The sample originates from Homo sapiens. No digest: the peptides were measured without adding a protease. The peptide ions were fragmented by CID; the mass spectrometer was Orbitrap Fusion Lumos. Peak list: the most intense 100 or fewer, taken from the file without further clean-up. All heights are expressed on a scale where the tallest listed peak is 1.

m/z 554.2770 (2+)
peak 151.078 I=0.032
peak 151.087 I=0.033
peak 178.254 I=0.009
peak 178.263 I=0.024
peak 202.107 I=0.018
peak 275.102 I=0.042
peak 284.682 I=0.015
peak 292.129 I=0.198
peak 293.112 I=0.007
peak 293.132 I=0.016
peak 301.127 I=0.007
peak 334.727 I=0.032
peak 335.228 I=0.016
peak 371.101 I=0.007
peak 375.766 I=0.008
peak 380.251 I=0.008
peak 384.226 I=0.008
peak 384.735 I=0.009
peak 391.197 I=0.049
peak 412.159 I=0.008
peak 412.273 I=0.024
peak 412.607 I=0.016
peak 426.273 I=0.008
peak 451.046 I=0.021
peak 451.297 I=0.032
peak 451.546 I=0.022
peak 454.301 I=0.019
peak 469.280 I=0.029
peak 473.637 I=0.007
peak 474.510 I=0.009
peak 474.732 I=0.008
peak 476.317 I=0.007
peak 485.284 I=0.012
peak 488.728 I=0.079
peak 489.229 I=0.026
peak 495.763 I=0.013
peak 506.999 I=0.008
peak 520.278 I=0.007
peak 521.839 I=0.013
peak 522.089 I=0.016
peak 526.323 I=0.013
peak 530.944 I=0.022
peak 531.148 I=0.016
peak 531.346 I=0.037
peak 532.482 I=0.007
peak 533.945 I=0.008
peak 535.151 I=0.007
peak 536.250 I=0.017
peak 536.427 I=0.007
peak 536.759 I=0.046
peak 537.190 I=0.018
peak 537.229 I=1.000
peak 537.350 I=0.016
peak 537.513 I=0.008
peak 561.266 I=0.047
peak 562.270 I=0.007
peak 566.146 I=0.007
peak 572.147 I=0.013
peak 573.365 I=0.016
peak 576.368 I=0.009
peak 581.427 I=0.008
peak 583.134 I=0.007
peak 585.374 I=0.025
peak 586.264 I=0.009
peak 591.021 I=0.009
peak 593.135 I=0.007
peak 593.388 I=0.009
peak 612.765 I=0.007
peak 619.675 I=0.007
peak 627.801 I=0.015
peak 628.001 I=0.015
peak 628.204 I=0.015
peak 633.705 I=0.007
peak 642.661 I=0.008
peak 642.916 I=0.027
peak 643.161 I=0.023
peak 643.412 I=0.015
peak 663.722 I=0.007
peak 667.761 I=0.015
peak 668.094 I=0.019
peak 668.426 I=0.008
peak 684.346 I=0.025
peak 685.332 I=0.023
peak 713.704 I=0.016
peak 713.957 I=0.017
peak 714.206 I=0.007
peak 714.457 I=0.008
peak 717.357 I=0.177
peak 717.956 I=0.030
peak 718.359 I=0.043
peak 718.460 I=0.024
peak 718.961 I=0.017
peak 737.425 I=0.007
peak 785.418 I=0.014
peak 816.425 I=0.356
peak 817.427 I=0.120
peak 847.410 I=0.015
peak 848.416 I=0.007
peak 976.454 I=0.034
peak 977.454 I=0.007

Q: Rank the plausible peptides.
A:
* YQVGVHYEL [99%]

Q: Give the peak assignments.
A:
| m/z | ion |
|---|---|
| 561.266 | y4 |
| 717.357 | y6 |
| 816.425 | y7 |
| 292.129 | b2 |
| 391.197 | b3 |
| 684.346 | b6 |
| 847.410 | b7 |
| 976.454 | b8 |
| 488.728 | b8++ |
| 275.102 | b2-NH3 |
| 384.226 | int. QVGV |
| 293.132 | b2 isotope |
| 489.229 | b8++ isotope |
| 562.270 | y4 isotope |
| 718.359 | y6 isotope |
| 817.427 | y7 isotope |
| 848.416 | b7 isotope |
| 977.454 | b8 isotope |